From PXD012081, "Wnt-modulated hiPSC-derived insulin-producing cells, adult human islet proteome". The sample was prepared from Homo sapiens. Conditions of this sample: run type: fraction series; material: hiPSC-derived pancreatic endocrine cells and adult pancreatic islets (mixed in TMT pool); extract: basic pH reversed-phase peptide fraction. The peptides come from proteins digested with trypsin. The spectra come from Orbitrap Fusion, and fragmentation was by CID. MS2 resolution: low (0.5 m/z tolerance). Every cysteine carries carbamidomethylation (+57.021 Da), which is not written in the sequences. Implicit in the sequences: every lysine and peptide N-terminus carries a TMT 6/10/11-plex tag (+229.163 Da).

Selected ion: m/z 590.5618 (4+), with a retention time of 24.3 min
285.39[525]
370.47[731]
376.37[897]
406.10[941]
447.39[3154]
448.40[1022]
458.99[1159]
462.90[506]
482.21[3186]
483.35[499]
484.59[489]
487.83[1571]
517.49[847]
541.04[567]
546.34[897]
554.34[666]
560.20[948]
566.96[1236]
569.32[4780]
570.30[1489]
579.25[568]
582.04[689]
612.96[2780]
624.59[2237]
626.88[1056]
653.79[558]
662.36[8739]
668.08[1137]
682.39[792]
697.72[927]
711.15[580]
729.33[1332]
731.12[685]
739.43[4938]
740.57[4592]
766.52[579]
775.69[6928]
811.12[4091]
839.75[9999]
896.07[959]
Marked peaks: 482.21 = y4, 569.32 = y5, 285.39 = y5(2+), 682.39 = y6, 739.43 = y7, 370.47 = y7(2+), 458.99 = b4(2+), 566.96 = b6(2+), 624.59 = b7(2+), 775.69 = b11(2+), 811.12 = b12(2+), 839.75 = b13(2+), 896.07 = b14(2+), 729.33 = b18(3+), 766.52 = b11-18(2+), 668.08 = b8(2+) or y18(3+), 483.35 = y4 iso1, 570.30 = y5 iso1
Peptide: EAEKSEDSSGAAGLSGLHR (99%)
Mods: only the fixed ones
Formula: C92[13C]8H165N27[15N]2O36
Precursor error: -0.0 ppm
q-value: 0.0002
Protein: Protein polybromo-1 (PBRM1, Q86U86)
Residues: 927-945
Protein's organism: Homo sapiens
Measured neutral mass: 2358.218 Da